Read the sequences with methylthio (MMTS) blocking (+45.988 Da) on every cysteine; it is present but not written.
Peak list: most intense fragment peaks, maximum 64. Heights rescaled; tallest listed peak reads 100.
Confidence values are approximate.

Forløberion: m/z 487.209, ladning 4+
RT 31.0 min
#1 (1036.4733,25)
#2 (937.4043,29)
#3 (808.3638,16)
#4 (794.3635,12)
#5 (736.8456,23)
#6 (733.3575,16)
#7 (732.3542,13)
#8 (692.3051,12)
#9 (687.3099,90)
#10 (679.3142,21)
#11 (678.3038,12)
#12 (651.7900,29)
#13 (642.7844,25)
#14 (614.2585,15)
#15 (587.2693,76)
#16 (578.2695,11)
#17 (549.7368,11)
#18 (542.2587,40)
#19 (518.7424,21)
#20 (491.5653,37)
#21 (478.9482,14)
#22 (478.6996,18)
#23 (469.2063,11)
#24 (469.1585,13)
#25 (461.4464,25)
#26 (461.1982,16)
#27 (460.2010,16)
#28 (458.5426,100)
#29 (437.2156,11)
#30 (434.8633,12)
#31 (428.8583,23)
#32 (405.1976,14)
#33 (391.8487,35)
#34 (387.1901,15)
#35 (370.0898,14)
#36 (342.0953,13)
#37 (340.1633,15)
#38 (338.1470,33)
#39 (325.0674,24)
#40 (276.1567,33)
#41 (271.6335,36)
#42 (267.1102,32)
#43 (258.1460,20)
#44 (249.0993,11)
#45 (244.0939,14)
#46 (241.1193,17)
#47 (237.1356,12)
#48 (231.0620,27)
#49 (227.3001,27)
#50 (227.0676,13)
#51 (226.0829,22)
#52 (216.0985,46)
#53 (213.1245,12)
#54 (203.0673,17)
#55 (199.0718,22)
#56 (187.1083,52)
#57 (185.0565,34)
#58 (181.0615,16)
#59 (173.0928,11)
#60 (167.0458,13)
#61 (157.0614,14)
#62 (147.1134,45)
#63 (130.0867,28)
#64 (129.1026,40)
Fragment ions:
147.1134 → y1
276.1567 → y2
405.1976 → y3
542.2587 → y4
271.6335 → y4++
679.3142 → y5
340.1633 → y5++
808.3638 → y6
937.4043 → y7
469.2063 → y7++
1036.4733 → y8
518.7424 → y8++
587.2693 → y9++
391.8487 → y9+++
651.7900 → y10++
434.8633 → y10+++
687.3099 → y11++
458.5426 → y11+++
736.8456 → y12++
491.5653 → y12+++
794.3635 → y13++
244.0939 → b2
129.1026 → y1-H2O
130.0867 → y1-NH3
258.1460 → y2-H2O
387.1901 → y3-H2O
460.2010 → y7-H2O++
578.2695 → y9-H2O++
642.7844 → y10-H2O++
678.3038 → y11-H2O++
226.0829 → b2-H2O
227.0676 → b2-NH3
342.0953 → b3-NH3
216.0985 → a2
203.0673 → int DD-CO
231.0620 → int DD
237.1356 → int HV
249.0993 → int EH-H2O
267.1102 → int EH
338.1470 → int AEH
437.2156 → int VAEH
Possible identities: {"NEDDVAEHVEEHHEEK": 0.99}
PTMs: none
Chemical formula: C79H116N24O34
Explained intensity: 72%
Cleavages seen: 14 of 15
Neutral mass: 1944.807 Da
Order taken from the database: N1-E2

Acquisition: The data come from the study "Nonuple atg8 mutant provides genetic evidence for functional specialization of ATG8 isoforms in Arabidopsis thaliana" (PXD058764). Taxon: Arabidopsis thaliana. Experimental condition: strain: Col-0; material: seedlings, 7-day-old; extract: streptavidin pull-down of biotinylated proteins, on-bead trypsin digest. The enzyme used for digestion was trypsin. Note that the data were acquired on Orbitrap Exploris 480 with HCD fragmentation.